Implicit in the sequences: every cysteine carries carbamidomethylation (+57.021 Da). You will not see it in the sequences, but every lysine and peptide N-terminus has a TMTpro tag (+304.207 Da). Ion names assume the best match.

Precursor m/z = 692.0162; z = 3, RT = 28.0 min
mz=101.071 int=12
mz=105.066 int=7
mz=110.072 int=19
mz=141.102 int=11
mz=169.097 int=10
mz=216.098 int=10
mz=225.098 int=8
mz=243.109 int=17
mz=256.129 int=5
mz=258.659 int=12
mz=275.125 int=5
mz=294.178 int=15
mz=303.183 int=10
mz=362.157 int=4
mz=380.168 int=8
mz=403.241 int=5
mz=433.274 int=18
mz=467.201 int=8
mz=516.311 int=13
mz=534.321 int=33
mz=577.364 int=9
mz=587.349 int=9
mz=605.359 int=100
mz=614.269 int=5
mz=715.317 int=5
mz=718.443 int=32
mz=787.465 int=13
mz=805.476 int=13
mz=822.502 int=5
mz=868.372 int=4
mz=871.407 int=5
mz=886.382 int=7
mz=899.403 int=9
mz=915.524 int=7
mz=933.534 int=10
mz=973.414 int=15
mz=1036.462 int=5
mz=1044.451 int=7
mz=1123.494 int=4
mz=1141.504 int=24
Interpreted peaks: 243.109 = y2 +HS | 380.168 = y3 +H | 467.201 = y4 +S | 614.269 = y5 +F | 715.317 = y6 +T | 886.382 = y8 +GN | 973.414 = y9 +S | 1044.451 = y10 +A | 1141.504 = y11 +P | 433.274 = b1 +Q | 534.321 = b2 +T | 605.359 = b3 +A | 718.443 = b4 +I | 805.476 = b5 +S | 933.534 = b6 +Q | 225.098 = y2-H2O | 362.157 = y3-H2O | 868.372 = y8-H2O | 1123.494 = y11-H2O | 516.311 = b2-H2O | 587.349 = b3-H2O | 787.465 = b5-H2O | 915.524 = b6-H2O | 577.364 = a3 | 141.102 = int. PA-CO | 169.097 = int. PA | 216.098 = int. SQ | 256.129 = int. PAS | 275.125 = int. HH | 101.071 = immonium Q | 110.072 = immonium H
Match: QTAISQPASGNTFSHHS
Reliability: very strong
Modifications: only the fixed ones
Molecular formula: C82[13C]7H137N25[15N]2O30
Bonds covered: 14 of 16
Neutral mass: 2073.027 Da
Termini: one end was not made by the enzyme
Residues whose order the peaks leave open: G10-N11, H16-S17

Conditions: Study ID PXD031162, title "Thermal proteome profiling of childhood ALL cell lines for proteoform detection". Species: Homo sapiens. The digest was prepared with trypsin. The instrument was Q Exactive HF, and the fragmentation method was HCD.